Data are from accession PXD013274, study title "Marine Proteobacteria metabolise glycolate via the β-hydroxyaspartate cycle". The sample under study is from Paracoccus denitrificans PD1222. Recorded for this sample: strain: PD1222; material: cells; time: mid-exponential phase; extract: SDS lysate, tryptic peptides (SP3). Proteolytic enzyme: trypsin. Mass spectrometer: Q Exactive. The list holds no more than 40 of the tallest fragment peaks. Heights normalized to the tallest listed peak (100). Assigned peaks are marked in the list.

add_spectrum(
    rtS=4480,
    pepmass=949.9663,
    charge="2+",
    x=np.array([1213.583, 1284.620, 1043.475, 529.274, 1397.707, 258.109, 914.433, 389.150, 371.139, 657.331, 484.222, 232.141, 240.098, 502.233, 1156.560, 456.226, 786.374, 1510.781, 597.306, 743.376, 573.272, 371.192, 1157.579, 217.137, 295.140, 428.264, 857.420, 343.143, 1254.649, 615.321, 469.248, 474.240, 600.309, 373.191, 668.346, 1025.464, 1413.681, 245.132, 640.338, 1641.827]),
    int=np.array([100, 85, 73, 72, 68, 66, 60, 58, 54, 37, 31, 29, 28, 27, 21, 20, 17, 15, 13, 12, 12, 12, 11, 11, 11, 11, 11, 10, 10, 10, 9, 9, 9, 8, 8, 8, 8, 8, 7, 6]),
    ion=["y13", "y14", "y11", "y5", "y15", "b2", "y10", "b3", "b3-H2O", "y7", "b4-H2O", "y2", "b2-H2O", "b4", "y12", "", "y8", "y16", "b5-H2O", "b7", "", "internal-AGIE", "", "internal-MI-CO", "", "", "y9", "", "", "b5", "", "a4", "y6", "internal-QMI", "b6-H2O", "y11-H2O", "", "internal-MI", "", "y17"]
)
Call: EQMILAGIEGAEGAPAEGR (confidence 0.99)
Mods: none; Error: -1.2 ppm; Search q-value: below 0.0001; Source protein: Iron-regulated ABC transporter membrane component SufB (Pden_3964, A1B936); Residues: 132-150